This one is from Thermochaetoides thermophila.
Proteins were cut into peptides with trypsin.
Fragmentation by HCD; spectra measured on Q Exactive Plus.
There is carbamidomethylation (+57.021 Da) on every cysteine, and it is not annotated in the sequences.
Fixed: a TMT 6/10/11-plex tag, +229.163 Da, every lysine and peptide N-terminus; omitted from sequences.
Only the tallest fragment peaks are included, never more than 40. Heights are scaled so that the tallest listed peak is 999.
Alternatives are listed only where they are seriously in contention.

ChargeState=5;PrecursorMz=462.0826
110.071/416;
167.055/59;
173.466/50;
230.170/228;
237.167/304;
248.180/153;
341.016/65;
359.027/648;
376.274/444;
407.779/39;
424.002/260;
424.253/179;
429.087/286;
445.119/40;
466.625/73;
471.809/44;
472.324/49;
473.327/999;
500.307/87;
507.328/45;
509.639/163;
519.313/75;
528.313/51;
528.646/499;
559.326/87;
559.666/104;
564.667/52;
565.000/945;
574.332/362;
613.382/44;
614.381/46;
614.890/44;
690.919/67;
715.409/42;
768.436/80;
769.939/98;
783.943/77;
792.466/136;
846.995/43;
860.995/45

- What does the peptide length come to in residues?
  Peptide length = 14 residues.

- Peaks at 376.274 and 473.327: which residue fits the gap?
  Spacing 97.053 -> proline (P), residue mass 97.053.

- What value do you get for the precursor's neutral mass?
  Computed: 2305.377 Da. Method: (m/z − 1.00728) × 5.

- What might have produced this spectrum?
  KQVQALRDEGHLPK (very strong)

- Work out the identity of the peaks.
  473.327 -> y(2), 528.646 -> b(10)+++, 376.274 -> y(1), 110.071 -> imm(H), 574.332 -> b(11)+++, 237.167 -> y(2)++, 230.170 -> tag ion, 509.639 -> b(9)+++, 792.466 -> b(10)++, 466.625 -> b(8)+++, 690.919 -> b(8)-NH3++, 507.328 -> b(5)++, 860.995 -> b(11)++, 471.809 -> b(4)++, 407.779 -> b(3)++